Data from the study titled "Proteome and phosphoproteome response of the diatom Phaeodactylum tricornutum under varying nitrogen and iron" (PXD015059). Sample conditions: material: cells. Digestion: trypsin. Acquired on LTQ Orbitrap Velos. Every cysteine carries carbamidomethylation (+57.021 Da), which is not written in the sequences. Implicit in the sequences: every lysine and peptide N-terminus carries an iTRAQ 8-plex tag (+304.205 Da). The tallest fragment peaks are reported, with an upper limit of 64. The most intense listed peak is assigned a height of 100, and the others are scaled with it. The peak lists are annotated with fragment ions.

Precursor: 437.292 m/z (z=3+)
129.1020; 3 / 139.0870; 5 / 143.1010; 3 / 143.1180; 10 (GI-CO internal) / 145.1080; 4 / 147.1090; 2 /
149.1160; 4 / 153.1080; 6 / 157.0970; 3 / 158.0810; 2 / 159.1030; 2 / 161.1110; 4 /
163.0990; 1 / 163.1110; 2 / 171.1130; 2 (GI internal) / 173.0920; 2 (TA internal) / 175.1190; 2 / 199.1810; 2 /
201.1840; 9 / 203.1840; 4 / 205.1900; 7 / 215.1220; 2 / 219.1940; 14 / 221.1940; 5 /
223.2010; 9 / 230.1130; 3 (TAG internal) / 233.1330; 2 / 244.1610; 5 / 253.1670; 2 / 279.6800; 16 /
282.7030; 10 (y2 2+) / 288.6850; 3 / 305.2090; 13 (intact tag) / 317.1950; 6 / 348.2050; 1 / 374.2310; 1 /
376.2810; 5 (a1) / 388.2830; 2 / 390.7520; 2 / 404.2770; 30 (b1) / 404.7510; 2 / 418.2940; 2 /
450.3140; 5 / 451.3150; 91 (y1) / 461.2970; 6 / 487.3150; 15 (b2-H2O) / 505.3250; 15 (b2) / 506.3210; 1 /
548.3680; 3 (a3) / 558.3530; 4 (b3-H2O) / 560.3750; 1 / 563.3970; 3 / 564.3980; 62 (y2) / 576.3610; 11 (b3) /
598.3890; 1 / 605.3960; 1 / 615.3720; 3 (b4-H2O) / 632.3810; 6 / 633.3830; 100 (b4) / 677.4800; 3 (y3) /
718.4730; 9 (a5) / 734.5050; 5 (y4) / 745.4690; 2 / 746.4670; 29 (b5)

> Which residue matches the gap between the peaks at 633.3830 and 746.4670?
The separation is 113.0840, consistent with leucine or isoleucine (L/I) at residue mass 113.0841.

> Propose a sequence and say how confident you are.
VTAGILK
P(correct): 99%

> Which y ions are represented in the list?
y1, y2, y3 and y4.

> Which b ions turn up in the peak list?
b1, b2, b3, b4 and b5.